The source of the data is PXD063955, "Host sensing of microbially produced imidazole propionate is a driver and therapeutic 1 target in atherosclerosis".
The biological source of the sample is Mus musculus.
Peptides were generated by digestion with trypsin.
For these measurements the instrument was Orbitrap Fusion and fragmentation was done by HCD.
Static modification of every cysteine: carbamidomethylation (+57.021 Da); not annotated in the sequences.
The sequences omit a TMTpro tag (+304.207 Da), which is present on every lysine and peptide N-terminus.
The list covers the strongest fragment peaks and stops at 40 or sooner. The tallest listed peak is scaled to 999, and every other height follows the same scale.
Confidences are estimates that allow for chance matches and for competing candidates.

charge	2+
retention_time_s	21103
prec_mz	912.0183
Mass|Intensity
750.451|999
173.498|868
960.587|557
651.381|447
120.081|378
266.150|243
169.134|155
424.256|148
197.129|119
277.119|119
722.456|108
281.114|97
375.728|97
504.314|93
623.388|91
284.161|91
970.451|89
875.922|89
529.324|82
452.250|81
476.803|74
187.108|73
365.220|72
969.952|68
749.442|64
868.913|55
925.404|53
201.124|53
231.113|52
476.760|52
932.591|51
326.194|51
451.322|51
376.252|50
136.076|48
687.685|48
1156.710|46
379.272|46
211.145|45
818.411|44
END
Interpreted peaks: 376.252 = b1 +A | 504.314 = b2 +Q | 651.381 = b3 +F | 750.451 = b4 +V | 960.587 = b6 +PL | 1156.710 = b8 +PV | 277.119 = y2-H2O | 623.388 = a3 | 722.456 = a4 | 932.591 = a6 | 169.134 = internal VP-CO | 187.108 = internal VS | 197.129 = internal VP | 211.145 = internal PL | 266.150 = internal PVS-H2O | 284.161 = internal PVS | 120.081 = Imm-F
Candidate: AQFVPLPVSVSVEF
How sure: fairly confident, 85%
Other possibilities: none found
Modified residues: only the fixed ones
Molecular formula: C81[13C]7H136N16[15N]2O23
Monoisotopic mass: 1822.0201 Da
Backbone bonds with an ion: 6 of 13
From protein: Alpha-2-HS-glycoprotein (AHSG, P12763)
Residues: 188-201
Protein's organism: Bos taurus
Observed mass: 1822.022 Da
Order not fixed by the main ion series: P5-L6, P7-V8, S9-F14